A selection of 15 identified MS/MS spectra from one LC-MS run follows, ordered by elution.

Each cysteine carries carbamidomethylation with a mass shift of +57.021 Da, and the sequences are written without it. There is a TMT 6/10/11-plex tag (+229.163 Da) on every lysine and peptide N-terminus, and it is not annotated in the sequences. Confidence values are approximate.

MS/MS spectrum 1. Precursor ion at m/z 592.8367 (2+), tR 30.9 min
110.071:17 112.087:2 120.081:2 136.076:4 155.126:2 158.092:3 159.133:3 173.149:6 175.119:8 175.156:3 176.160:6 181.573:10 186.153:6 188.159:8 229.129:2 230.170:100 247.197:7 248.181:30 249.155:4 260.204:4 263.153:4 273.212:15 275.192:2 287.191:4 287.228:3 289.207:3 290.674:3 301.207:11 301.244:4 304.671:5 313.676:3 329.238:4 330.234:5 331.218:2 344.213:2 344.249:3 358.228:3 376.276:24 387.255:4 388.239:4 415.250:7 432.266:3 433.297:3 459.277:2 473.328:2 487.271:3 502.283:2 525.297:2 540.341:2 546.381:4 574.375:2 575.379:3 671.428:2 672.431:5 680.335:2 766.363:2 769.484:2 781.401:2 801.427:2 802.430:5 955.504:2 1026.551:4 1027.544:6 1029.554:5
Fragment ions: imm. Y at 136.076 | intact tag at 230.170 | b(1) at 287.191 | a(2) at 330.234 | b(2) at 358.228 | y(1) at 376.276 | a(3) at 387.255 | b(3) at 415.250 | b(4) at 502.283
Rank 1: GAGSSGYK - 0.90
Modifications: only the fixed ones; Backbone bonds with an ion: 5 of 7; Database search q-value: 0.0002; Measured neutral mass: 1183.659 Da

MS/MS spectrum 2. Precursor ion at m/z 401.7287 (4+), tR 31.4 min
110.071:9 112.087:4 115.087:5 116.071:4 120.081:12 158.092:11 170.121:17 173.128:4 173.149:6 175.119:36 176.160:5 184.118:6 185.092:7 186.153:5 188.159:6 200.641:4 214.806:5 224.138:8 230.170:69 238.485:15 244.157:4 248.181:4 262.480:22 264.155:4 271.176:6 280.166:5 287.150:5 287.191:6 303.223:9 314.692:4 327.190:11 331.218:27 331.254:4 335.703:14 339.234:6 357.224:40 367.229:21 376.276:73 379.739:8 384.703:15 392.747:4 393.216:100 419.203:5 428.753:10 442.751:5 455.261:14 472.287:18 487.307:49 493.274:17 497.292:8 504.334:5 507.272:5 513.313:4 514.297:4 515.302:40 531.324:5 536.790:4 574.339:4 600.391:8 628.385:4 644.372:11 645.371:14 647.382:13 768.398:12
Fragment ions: imm. H at 110.071 | imm. R-NH3 at 112.087 | imm. F at 120.081 | b(1)++ at 184.118 | b(3)+++ at 224.138 | intact tag at 230.170 | y(2)-NH3++ at 244.157 | b(4)+++ at 262.480 | b(3)-NH3++ at 327.190 | b(3)++ at 335.703 | a(1) at 339.234 | b(1) at 367.229 | y(1) at 376.276 | b(4)-NH3++ at 384.703 | b(4)++ at 393.216 | int. FRD at 419.203 | b(5)++ at 442.751 | y(2)-NH3 at 487.307 | y(2) at 504.334 | b(6)++ at 507.272 | b(2) at 514.297 | y(3)-NH3 at 574.339 | b(4)-NH3 at 768.398
Rank 1: HFRDVESQK - 0.99
Modifications: only the fixed ones; Backbone bonds with an ion: 8 of 8; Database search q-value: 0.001; Measured neutral mass: 1602.886 Da

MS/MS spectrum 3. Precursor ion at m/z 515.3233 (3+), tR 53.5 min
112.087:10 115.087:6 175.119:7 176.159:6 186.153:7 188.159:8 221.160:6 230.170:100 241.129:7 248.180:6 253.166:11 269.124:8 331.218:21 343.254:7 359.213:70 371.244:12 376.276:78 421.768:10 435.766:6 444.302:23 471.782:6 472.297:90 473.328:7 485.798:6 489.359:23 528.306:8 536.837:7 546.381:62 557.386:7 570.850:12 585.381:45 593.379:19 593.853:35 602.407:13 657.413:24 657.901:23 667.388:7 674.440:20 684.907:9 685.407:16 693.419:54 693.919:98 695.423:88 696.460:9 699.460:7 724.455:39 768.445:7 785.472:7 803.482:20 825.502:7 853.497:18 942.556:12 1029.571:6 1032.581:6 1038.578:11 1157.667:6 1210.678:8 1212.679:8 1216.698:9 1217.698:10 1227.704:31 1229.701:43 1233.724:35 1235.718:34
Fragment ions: imm. R-NH3 at 112.087 | intact tag at 230.170 | a(1) at 331.218 | b(1) at 359.213 | b(4)++ at 371.244 | y(1) at 376.276 | b(5)++ at 435.766 | a(2) at 444.302 | y(6)-NH3++ at 471.782 | b(2) at 472.297 | y(2) at 489.359 | b(7)++ at 528.306 | y(7)++ at 536.837 | y(3) at 546.381 | a(3) at 557.386 | b(3) at 585.381 | y(8)++ at 593.379 | y(4)-NH3 at 657.413 | y(4) at 674.440 | b(4)-NH3 at 724.455 | y(5)-H2O at 785.472 | y(5) at 803.482 | b(5)-NH3 at 853.497 | y(6)-NH3 at 942.556 | b(7)-NH3 at 1038.578
Rank 1: EIIREQGLK - 0.99
Modifications: only the fixed ones; Backbone bonds with an ion: 8 of 8; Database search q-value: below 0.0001; Measured neutral mass: 1542.948 Da

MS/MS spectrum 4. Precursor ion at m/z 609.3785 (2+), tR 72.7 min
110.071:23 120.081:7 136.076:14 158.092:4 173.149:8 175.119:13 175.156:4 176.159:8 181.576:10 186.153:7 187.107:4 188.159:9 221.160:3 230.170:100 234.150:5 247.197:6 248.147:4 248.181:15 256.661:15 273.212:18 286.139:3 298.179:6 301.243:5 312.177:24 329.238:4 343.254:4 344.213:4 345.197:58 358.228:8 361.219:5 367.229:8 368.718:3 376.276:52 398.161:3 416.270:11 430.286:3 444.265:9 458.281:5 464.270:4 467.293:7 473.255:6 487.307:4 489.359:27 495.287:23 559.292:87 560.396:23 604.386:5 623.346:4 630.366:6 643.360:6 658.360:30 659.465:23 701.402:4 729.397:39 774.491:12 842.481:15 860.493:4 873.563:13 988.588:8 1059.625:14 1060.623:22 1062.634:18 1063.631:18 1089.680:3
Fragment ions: intact tag at 230.170 | int. DVA at 286.139 | b(1) at 345.197 | y(1) at 376.276 | a(2) at 416.270 | b(2) at 444.265 | y(2) at 489.359 | b(3) at 559.292 | y(3) at 560.396 | a(4) at 630.366 | b(4) at 658.360 | y(4) at 659.465 | a(5) at 701.402 | b(5) at 729.397 | y(5) at 774.491 | b(6) at 842.481 | y(6) at 873.563
Rank 1: DVDVALK - 0.99
Modifications: only the fixed ones; Backbone bonds with an ion: 6 of 6; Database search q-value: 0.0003; Measured neutral mass: 1216.742 Da

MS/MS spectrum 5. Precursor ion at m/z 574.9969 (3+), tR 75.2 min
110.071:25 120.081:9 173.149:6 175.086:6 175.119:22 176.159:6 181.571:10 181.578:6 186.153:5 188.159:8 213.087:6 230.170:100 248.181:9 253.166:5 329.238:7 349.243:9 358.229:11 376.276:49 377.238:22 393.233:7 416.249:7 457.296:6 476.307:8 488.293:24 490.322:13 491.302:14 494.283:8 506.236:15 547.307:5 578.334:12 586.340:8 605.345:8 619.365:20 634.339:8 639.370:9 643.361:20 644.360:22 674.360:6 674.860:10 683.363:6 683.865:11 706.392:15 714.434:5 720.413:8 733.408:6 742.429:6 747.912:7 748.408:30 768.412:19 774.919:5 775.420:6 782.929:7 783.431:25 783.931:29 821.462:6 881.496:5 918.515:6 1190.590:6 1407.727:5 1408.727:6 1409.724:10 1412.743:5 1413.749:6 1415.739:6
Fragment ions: imm. F at 120.081 | intact tag at 230.170 | a(1) at 349.243 | y(1) at 376.276 | b(1) at 377.238 | y(6)++ at 488.293 | b(2) at 490.322 | y(2) at 491.302 | y(3) at 605.345 | b(3) at 619.365 | b(9)++ at 674.360 | y(4) at 706.392 | a(4) at 720.413 | b(4) at 748.408
Rank 1: FIEELRTNDK - 0.99
Modifications: only the fixed ones; Backbone bonds with an ion: 8 of 9; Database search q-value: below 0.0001; Measured neutral mass: 1721.969 Da

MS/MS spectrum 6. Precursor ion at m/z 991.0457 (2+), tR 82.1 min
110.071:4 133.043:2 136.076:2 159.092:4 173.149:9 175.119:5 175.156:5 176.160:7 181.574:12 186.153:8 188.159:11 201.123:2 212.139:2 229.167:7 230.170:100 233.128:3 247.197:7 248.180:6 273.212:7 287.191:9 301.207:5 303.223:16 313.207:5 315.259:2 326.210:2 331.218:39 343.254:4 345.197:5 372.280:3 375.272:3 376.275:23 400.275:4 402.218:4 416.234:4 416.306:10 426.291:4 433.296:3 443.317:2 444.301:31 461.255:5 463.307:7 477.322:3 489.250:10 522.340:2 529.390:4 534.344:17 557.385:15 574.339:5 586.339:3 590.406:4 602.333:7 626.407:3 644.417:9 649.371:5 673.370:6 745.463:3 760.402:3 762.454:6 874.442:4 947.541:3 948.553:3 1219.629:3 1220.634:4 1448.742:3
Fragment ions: intact tag at 230.170 | a(1) at 303.223 | b(1) at 331.218 | y(1) at 376.275 | a(2) at 416.306 | b(2)-H2O at 426.291 | b(2) at 444.301 | y(2) at 463.307 | a(3) at 529.390 | y(3) at 534.344 | b(3) at 557.385 | b(4)-H2O at 626.407 | b(4) at 644.417 | y(4) at 649.371 | b(5) at 745.463 | y(5) at 762.454 | b(11) at 1219.629
Rank 1: TLLSTSGGSADIDASK - 0.99
Modifications: only the fixed ones; Backbone bonds with an ion: 10 of 15; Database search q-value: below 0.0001; Measured neutral mass: 1980.077 Da
Another precursor seems to contribute: DGSLASNPYSGDLTK [z=2] - b(2) at 402.218 | y(2) at 477.322 | b(3) at 489.250 | y(3) at 590.406 | b(4) at 602.333 | b(5) at 673.370 | b(6) at 760.402 | b(7) at 874.442

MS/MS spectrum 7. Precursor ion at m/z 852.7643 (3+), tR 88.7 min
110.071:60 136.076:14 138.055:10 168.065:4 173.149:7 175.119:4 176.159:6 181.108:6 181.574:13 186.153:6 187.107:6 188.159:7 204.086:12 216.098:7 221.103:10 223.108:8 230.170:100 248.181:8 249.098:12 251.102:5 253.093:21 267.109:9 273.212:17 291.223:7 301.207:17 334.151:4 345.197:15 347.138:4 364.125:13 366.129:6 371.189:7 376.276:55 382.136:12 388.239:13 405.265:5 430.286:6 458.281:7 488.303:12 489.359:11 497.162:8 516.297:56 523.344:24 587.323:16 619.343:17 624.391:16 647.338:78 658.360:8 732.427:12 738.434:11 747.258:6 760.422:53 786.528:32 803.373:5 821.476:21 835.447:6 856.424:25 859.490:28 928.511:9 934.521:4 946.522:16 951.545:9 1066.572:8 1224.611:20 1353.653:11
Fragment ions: imm. H at 110.071 | imm. Y at 136.076 | int. VS at 187.107 | int. SQ at 216.098 | int. SY-CO at 223.108 | intact tag at 230.170 | int. EH-H2O at 249.098 | int. SY at 251.102 | int. HD at 253.093 | int. EH at 267.109 | a(1) at 273.212 | b(1) at 301.207 | int. SQM at 347.138 | int. DEH-H2O at 364.125 | int. SYD at 366.129 | y(1) at 376.276 | int. DEH at 382.136 | b(2) at 388.239 | a(3) at 488.303 | int. DEHD at 497.162 | b(3) at 516.297 | y(2) at 523.344 | a(4) at 619.343 | y(3) at 624.391 | b(4) at 647.338 | a(5) at 732.427 | y(4) at 738.434 | b(5) at 760.422 | b(12)++ at 803.373 | y(5)-NH3 at 835.447 | b(6) at 859.490 | b(7)-H2O at 928.511 | y(6)-NH3 at 934.521 | b(7) at 946.522 | y(6) at 951.545 | y(7) at 1066.572 | b(9) at 1224.611 | b(10) at 1353.653
Rank 1: ASQMIVSYDEHDVNNTFK - 0.99
Modifications: only the fixed ones; Backbone bonds with an ion: 15 of 17; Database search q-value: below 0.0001; Measured neutral mass: 2555.271 Da

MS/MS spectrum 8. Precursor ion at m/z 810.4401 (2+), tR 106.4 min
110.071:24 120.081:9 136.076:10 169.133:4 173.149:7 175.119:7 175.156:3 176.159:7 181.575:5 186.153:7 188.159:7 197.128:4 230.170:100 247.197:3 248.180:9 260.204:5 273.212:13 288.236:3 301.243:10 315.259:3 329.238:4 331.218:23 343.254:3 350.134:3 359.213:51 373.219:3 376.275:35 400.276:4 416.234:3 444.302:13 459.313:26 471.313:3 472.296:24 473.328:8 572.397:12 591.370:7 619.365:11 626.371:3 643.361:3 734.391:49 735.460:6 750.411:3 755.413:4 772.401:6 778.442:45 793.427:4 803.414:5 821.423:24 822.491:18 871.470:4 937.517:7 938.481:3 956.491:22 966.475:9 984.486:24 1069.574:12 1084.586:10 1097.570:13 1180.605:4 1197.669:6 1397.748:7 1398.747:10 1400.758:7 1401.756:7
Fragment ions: imm. F at 120.081 | imm. Y at 136.076 | intact tag at 230.170 | a(1) at 331.218 | int. FDS at 350.134 | b(1) at 359.213 | y(1) at 376.275 | a(2) at 444.302 | y(2)-CH4SO at 459.313 | b(2) at 472.296 | y(3)-CH4SO at 572.397 | a(3) at 591.370 | b(3) at 619.365 | b(4) at 734.391 | y(4)-CH4SO at 735.460 | parent-CH4SO++ at 778.442 | a(5) at 793.427 | b(5)-H2O at 803.414 | b(5) at 821.423 | y(5)-CH4SO at 822.491 | y(6)-CH4SO at 937.517 | a(6) at 956.491 | b(6)-H2O at 966.475 | b(6) at 984.486 | a(7) at 1069.574 | y(7)-CH4SO at 1084.586 | b(7) at 1097.570 | b(8)-CH4SO at 1180.605 | y(8)-CH4SO at 1197.669
Rank 1: EIFDSYIM[Oxidation]K - 0.99
Modifications: oxidation on M8; Backbone bonds with an ion: 8 of 8; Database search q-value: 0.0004; Measured neutral mass: 1618.866 Da

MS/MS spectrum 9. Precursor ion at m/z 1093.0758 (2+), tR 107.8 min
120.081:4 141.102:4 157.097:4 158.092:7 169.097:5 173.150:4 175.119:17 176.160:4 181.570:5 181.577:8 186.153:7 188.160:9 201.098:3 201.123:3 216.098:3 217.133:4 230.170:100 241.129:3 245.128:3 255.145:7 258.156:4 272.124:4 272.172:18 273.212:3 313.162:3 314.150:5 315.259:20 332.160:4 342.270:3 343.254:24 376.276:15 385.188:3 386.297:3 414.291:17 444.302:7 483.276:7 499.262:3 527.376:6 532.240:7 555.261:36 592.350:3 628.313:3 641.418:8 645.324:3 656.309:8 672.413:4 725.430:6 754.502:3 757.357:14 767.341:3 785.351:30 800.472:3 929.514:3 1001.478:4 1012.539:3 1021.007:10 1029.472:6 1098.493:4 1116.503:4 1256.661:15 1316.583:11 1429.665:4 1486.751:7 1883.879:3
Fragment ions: y(1)-NH3 at 158.092 | y(1) at 175.119 | intact tag at 230.170 | y(2)-NH3 at 255.145 | y(2) at 272.172 | a(1) at 315.259 | b(1) at 343.254 | a(2) at 386.297 | b(2) at 414.291 | b(3) at 527.376 | b(4) at 641.418 | b(5) at 754.502
Rank 1: IALNLEGCALSPTSQEPR - 0.90
Modifications: only the fixed ones; Backbone bonds with an ion: 7 of 17; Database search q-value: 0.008; Measured neutral mass: 2184.137 Da

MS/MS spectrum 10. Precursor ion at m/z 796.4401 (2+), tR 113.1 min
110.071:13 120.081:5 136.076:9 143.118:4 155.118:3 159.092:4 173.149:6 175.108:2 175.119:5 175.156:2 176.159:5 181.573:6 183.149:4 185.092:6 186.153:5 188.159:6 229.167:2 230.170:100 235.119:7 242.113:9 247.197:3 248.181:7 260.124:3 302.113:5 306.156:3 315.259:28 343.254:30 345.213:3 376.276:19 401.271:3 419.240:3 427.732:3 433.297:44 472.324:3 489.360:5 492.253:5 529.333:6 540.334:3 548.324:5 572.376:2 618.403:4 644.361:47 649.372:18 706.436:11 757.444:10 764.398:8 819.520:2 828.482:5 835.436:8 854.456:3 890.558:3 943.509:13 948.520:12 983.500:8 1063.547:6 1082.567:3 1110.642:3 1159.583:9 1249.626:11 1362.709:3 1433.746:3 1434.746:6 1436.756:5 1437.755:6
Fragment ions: imm. W at 159.092 | intact tag at 230.170 | int. WD at 302.113 | a(1) at 315.259 | b(1) at 343.254 | y(1) at 376.276 | y(2) at 433.297 | b(2) at 529.333 | y(3) at 548.324 | b(3) at 644.361 | y(4) at 649.372 | b(4) at 757.444 | y(5) at 764.398 | b(5) at 828.482 | y(6) at 835.436 | b(6) at 943.509 | y(7) at 948.520 | y(8) at 1063.547 | b(8) at 1159.583 | y(9) at 1249.626
Rank 1: IWDLADTDGK - 0.99
Modifications: only the fixed ones; Backbone bonds with an ion: 9 of 9; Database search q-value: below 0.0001; Measured neutral mass: 1590.866 Da

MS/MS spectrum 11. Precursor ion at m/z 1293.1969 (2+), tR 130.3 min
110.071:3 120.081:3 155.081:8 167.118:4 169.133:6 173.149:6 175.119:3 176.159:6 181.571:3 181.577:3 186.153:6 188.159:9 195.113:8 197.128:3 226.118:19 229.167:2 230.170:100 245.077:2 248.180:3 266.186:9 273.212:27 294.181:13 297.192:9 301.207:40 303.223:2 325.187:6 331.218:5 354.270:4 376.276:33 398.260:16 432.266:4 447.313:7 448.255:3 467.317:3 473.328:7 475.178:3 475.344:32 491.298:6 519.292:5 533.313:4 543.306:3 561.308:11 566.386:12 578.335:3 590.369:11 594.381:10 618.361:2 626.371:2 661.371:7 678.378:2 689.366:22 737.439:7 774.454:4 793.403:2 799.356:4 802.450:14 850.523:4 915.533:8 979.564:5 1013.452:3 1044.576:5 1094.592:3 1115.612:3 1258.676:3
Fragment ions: imm. F at 120.081 | int. PGA at 226.118 | intact tag at 230.170 | a(1) at 273.212 | int. PPV at 294.181 | b(1) at 301.207 | int. VPGA at 325.187 | y(1) at 376.276 | b(2) at 398.260 | int. PPVPG at 448.255 | a(3) at 467.317 | y(2) at 475.344 | int. PPVPGA at 519.292 | a(4) at 566.386 | y(3) at 590.369 | b(4) at 594.381 | y(4) at 737.439 | y(5) at 850.523 | y(6) at 979.564 | y(7) at 1094.592
Rank 1: APPVPGAVSGGSGEVDELFDVK - 0.90
Modifications: only the fixed ones; Backbone bonds with an ion: 10 of 21; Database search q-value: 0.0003; Measured neutral mass: 2584.379 Da

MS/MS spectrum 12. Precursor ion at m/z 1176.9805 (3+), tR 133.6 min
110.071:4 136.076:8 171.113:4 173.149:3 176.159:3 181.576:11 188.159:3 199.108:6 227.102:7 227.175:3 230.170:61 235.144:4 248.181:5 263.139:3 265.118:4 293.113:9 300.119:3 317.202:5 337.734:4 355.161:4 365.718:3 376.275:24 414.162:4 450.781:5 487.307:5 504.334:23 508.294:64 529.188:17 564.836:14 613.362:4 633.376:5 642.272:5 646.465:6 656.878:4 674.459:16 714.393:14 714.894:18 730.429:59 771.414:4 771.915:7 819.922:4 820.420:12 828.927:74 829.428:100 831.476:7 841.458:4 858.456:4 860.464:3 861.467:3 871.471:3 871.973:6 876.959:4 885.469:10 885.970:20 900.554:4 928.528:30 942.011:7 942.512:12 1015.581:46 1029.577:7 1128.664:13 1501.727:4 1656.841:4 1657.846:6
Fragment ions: imm. Y at 136.076 | int. TP-CO at 171.113 | int. TP at 199.108 | int. PE at 227.102 | int. IL at 227.175 | intact tag at 230.170 | int. VY-CO at 235.144 | int. VY at 263.139 | int. YE-CO at 265.118 | int. YE at 293.113 | int. PSD at 300.119 | b(1) at 317.202 | b(2)++ at 337.734 | int. PEQ at 355.161 | y(4)++ at 365.718 | y(1) at 376.275 | int. PSDN at 414.162 | b(4)++ at 450.781 | y(2)-NH3 at 487.307 | y(2) at 504.334 | b(5)++ at 508.294 | int. PSDND at 529.188 | b(6)++ at 564.836 | b(7)++ at 613.362 | y(3) at 633.376 | int. PSDNDI at 642.272 | a(2) at 646.465 | b(8)++ at 656.878 | b(2) at 674.459 | b(9)++ at 714.393 | b(9)++ isotope at 714.894 | y(4) at 730.429 | b(10)++ at 771.414 | b(10)++ isotope at 771.915 | b(11)-H2O++ at 819.922 | b(11)-NH3++ at 820.420 | b(11)++ at 828.927 | b(11)++ isotope at 829.428 | y(5) at 831.476 | b(12)-NH3++ at 876.959 | b(12)++ at 885.469 | b(12)++ isotope at 885.970 | b(4) at 900.554 | y(6) at 928.528 | b(13)++ at 942.011 | b(13)++ isotope at 942.512 | b(5) at 1015.581 | y(7) at 1029.577 | b(6) at 1128.664 | b(11) at 1656.841 | b(11) isotope at 1657.846
Rank 1: SKPEDLPSDNDILIVYELTPTPEQK - 0.99
Modifications: only the fixed ones; Backbone bonds with an ion: 19 of 24; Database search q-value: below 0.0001; Measured neutral mass: 3527.920 Da

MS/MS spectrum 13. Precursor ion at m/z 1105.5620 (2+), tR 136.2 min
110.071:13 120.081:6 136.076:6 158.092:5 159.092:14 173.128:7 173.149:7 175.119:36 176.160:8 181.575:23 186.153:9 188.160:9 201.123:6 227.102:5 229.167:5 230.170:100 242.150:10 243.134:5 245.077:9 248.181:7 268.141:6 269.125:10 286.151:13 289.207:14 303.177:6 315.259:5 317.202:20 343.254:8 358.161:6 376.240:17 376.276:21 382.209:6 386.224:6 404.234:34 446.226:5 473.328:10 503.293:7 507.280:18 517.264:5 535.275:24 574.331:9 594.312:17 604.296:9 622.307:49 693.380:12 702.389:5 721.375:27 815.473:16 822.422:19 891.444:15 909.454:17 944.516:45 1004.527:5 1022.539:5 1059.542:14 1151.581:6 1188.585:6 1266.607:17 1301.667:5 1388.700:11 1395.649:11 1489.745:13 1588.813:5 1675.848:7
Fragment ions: y(1)-NH3 at 158.092 | int. VT-CO at 173.128 | y(1) at 175.119 | int. VT at 201.123 | intact tag at 230.170 | int. LQ at 242.150 | int. LE at 243.134 | int. ED at 245.077 | y(2)-NH3 at 286.151 | a(1) at 289.207 | y(2) at 303.177 | b(1) at 317.202 | int. LED at 358.161 | a(2) at 376.240 | b(2)-H2O at 386.224 | b(2) at 404.234 | y(4) at 503.293 | a(3) at 507.280 | b(3)-H2O at 517.264 | b(3) at 535.275 | y(5) at 574.331 | a(4) at 594.312 | b(4)-H2O at 604.296 | b(4) at 622.307 | a(5) at 693.380 | y(6) at 702.389 | b(5) at 721.375 | y(7) at 815.473 | b(6) at 822.422 | b(7)-H2O at 891.444 | b(7) at 909.454 | y(8) at 944.516 | b(8)-H2O at 1004.527 | b(8) at 1022.539 | y(9) at 1059.542 | b(9) at 1151.581 | y(10) at 1188.585 | b(10) at 1266.607 | y(11) at 1301.667 | y(12) at 1388.700 | b(11) at 1395.649 | y(13) at 1489.745 | y(14) at 1588.813 | y(15) at 1675.848
Rank 1: SSMSVTSLEDELQASIQR - 0.99
Modifications: only the fixed ones; Backbone bonds with an ion: 16 of 17; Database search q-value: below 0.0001; Measured neutral mass: 2209.109 Da

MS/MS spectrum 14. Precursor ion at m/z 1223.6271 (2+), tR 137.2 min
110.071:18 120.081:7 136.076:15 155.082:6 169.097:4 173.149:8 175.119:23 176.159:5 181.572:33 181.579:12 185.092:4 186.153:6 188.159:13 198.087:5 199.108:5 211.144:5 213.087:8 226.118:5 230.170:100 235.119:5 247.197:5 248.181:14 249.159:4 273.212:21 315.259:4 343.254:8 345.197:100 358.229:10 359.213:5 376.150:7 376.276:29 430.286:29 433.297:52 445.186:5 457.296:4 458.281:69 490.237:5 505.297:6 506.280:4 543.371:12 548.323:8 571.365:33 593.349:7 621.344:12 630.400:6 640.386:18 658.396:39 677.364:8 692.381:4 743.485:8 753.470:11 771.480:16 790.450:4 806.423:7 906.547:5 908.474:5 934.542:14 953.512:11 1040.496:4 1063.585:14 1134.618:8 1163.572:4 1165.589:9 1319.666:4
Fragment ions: imm. Y at 136.076 | int. PD-CO at 185.092 | int. PD at 213.087 | intact tag at 230.170 | b(1) at 345.197 | int. PDY at 376.150 | y(1) at 376.276 | a(2) at 430.286 | y(2) at 433.297 | b(2) at 458.281 | a(3) at 543.371 | y(3) at 548.323 | b(3) at 571.365 | a(4) at 630.400 | b(4)-H2O at 640.386 | b(4) at 658.396 | y(4) at 677.364 | a(5) at 743.485 | b(5)-H2O at 753.470 | b(5) at 771.480 | y(5) at 790.450 | a(6) at 906.547 | b(6) at 934.542 | y(6) at 953.512 | b(7) at 1063.585 | b(8) at 1134.618 | y(8) at 1165.589 | y(10)-CH4SO at 1319.666
Rank 1: DLISLYEAM[Oxidation]PDYLEDGK - 0.99
Modifications: oxidation on M9; Backbone bonds with an ion: 15 of 16; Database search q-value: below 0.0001; Measured neutral mass: 2445.240 Da

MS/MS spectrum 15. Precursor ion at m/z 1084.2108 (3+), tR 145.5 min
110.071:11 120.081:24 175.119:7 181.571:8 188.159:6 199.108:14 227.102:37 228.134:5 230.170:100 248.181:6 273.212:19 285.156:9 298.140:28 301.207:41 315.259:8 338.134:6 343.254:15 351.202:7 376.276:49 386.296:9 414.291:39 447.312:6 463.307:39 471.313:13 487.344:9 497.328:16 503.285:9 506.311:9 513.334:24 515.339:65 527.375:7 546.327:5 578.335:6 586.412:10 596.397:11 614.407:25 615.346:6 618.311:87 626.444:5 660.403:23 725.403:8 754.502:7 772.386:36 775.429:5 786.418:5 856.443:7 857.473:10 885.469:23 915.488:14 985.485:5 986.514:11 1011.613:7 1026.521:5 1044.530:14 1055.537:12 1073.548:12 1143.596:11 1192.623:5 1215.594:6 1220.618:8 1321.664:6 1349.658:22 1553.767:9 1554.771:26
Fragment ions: imm. H at 110.071 | imm. F at 120.081 | intact tag at 230.170 | int. LGN at 285.156 | int. PEA at 298.140 | a(1) at 315.259 | b(1) at 343.254 | y(1) at 376.276 | b(2) at 503.285 | y(2) at 513.334 | b(3) at 618.311 | y(3) at 660.403 | b(5) at 772.386 | y(4) at 775.429 | a(6) at 857.473 | b(6) at 885.469 | y(6)-CH4SO at 915.488 | b(7) at 986.514 | y(7)-CH4SO at 1044.530 | b(8)-H2O at 1055.537 | b(8) at 1073.548 | y(8)-CH4SO at 1143.596 | a(9) at 1192.623 | b(9) at 1220.618 | a(10) at 1321.664 | b(10) at 1349.658
Rank 1: ICDPGLTSFEPEALGNLVEGM[Oxidation]DFHK - 0.99
Modifications: oxidation on M21; Backbone bonds with an ion: 13 of 24; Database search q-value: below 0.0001; Measured neutral mass: 3249.611 Da

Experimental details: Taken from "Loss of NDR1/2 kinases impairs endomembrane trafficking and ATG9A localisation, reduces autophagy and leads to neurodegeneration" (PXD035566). Taxonomy: Mus musculus. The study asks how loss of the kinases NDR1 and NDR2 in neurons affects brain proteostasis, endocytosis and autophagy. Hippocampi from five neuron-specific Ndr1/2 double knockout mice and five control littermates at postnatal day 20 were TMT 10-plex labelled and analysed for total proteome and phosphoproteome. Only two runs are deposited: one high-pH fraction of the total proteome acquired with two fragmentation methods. Recorded for this sample: strain: C57BL/6J background; material: hippocampus; time: postnatal day 20; extract: total proteome (phospho-enrichment flow-through), high-pH reversed-phase fraction; tmt mix: 5 control and 5 Ndr1/2 double knockout hippocampi; fraction: high-pH fraction 4. Enzyme: trypsin. Setup: Orbitrap Eclipse, HCD.